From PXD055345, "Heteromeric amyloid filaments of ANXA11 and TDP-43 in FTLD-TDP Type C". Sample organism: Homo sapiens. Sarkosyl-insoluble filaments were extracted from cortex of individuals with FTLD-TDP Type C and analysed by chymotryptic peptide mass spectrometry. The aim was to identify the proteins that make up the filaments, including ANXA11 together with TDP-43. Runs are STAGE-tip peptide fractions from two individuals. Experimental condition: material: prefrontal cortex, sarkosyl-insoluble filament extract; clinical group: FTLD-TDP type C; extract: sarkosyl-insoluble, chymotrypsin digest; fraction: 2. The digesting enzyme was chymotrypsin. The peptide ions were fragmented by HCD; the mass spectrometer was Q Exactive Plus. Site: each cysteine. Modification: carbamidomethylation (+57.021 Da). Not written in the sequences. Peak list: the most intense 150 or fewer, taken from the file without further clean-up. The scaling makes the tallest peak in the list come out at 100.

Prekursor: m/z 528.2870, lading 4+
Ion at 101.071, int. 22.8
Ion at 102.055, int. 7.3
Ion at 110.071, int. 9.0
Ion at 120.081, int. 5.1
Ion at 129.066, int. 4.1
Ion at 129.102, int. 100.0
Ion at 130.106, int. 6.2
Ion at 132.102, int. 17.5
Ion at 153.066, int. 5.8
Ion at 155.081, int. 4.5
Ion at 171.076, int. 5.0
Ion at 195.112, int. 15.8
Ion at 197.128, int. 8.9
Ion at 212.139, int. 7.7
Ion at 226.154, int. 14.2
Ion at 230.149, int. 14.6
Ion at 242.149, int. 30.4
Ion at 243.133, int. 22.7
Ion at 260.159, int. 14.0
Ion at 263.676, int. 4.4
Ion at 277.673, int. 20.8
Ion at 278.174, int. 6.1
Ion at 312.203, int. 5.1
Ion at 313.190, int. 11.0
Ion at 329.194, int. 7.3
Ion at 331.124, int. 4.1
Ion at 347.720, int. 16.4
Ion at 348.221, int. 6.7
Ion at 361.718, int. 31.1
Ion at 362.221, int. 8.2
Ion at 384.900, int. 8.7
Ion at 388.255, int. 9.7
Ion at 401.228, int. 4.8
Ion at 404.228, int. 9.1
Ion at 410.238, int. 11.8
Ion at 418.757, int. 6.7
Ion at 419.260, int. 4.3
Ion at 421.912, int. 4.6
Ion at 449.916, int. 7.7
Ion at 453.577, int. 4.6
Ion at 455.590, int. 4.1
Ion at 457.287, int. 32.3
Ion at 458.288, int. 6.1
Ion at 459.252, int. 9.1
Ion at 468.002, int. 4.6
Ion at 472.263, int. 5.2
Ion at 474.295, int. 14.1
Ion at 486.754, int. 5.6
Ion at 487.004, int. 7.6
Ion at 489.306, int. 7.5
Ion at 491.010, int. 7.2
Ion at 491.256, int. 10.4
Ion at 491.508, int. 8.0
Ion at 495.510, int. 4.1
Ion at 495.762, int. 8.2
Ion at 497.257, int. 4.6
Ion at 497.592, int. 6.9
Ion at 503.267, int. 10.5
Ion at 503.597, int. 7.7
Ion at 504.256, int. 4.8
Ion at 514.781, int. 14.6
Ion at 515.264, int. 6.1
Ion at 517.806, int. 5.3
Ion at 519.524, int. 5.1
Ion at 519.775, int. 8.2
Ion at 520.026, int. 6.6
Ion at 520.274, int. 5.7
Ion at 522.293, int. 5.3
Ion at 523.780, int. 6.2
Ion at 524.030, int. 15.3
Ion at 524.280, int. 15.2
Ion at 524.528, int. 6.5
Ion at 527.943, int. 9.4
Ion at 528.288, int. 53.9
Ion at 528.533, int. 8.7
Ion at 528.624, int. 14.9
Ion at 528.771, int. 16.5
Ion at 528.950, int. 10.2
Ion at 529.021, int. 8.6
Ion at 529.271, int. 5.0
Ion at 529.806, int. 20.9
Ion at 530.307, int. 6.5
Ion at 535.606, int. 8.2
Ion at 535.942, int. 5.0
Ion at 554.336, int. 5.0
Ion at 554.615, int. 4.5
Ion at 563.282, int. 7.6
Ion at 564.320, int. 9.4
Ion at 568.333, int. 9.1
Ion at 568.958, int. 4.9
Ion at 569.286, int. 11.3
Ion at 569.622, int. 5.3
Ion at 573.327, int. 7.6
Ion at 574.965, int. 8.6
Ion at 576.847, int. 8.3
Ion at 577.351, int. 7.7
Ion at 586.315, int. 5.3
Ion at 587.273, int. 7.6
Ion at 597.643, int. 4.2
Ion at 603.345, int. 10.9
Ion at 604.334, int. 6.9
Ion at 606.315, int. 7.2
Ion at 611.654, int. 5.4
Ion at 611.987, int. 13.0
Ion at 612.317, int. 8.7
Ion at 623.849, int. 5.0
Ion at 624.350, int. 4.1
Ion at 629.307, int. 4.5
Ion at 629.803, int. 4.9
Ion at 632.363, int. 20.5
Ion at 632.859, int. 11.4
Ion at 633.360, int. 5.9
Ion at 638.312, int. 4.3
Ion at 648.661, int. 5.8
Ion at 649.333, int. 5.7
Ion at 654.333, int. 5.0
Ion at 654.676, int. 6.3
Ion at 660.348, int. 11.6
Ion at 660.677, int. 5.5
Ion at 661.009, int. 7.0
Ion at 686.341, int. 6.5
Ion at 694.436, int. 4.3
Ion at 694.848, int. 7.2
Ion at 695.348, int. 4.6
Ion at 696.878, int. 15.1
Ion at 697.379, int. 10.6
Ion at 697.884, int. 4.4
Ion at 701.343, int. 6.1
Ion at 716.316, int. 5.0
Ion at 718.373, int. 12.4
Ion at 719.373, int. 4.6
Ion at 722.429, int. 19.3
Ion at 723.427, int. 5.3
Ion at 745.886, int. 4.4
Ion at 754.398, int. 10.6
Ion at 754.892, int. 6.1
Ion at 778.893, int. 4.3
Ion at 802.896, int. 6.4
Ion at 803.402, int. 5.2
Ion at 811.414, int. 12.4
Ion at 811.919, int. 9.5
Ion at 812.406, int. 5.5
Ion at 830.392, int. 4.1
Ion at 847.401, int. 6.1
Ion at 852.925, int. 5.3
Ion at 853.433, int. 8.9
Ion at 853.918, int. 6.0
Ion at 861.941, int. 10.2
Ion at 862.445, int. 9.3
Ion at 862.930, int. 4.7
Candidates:
  ATRKPPAPKSTQEN[Deamidated]NTKQL (prob. 0.90)
  ATRKPPAPKSTQENN[Deamidated]TKQL (prob. 0.10)
These differ only in where the modification sits.
Formula: C89H152N28O31 | Calculated monoisotopic mass: 2109.1178 Da | Precursor error: +0.5 ppm | Neutral mass: 2109.119 Da | Residues whose order the peaks leave open: A1-R3, P6-A7
Ions assigned under the best match: 528.288 p++++, 457.287 b4, 361.718 b7++, 242.149 y2-H2O, 101.071 immonium Q, 243.133 y2-NH3, 277.673 b5++, 632.363 b12++, 722.429 b7, 132.102 y1, 195.112 PP internal, 524.030 p-NH3++++, 524.280 p-NH3++++ isotope, 696.878 b13++, 230.149 TK internal, 226.154 KP internal, 474.295 b9++, 260.159 y2, 811.414 b15++, 718.373 y6, 410.238 b8++, 660.348 b18+++, 632.859 b12++ isotope, 603.345 y5, 697.379 b13++ isotope, 754.398 b14++, 503.267 b14+++, 861.941 b16++, 388.255 y3, 811.919 b15++ isotope, 862.445 b16++ isotope, 568.333 b11++, 853.433 b16-NH3++, 574.965 b16+++, 362.221 b7++ isotope, 503.597 b14+++ isotope, 212.139 TK-H2O internal, 489.306 y4, 102.055 immonium E, 329.194 b3, 694.848 y12++, 661.009 b18+++ 2nd isotope, 524.528 p-NH3++++ 2nd isotope, 686.341 y12-NH3++, 802.896 b15-NH3++, 523.780 p-H2O++++, 278.174 b5++ isotope, 847.401 y7, 701.343 y6-NH3, 458.288 b4 isotope, 633.360 b12++ 2nd isotope, 660.677 b18+++ isotope, 852.925 b16-H2O++, 723.427 b7 isotope, 586.315 y5-NH3, 517.806 b10++, 803.402 b15-NH3++ isotope, 554.336 b5, 623.849 b12-NH3++, 719.373 y6 isotope, 695.348 y12++ isotope, 421.912 b12+++, 155.081 b2-H2O, 745.886 b14-NH3++, 697.884 b13++ 2nd isotope, 694.436 a7, 778.893 y14++, 624.350 b12-NH3++ isotope, 830.392 y7-NH3, 331.124 N[Deamidated]NT internal